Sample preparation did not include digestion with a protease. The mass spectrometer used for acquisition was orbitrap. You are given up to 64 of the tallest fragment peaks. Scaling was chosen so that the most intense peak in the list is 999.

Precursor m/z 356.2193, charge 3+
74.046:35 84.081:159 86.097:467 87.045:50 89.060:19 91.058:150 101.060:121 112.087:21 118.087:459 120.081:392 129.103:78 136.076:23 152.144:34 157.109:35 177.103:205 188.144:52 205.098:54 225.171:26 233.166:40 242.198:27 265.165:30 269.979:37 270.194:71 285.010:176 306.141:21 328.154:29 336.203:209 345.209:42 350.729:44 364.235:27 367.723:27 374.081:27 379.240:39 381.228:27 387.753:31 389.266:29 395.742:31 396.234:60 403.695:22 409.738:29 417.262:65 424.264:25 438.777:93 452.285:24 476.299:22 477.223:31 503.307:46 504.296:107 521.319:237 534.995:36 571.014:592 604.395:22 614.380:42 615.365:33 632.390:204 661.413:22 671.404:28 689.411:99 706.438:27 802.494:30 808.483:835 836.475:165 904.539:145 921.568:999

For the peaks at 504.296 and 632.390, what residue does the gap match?
Peak-to-peak difference 128.094; matches lysine (K), residue mass 128.095.

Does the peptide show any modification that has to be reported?
None.

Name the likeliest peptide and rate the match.
RLFSKGFLV (99%)

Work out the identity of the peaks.
84.081 imm. K-NH3; 86.097 imm. L/I; 112.087 imm. R-NH3; 118.087 y1; 120.081 imm. F; 242.198 a2; 270.194 b2; 336.203 b6-H2O++; 345.209 b6++; 389.266 a3; 409.738 b7-H2O++; 417.262 b3; 476.299 a4; 504.296 b4; 604.395 a5; 614.380 b5-H2O; 615.365 b5-NH3; 632.390 b5; 661.413 a6; 671.404 b6-H2O; 689.411 b6; 808.483 a7; 836.475 b7

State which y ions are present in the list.
y1.

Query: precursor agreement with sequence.
Theoretical m/z = 356.2184, thus error = +2.4 ppm.

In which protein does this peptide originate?
Gem-associated protein 4 (GEMIN4, P57678), residues 847 to 855.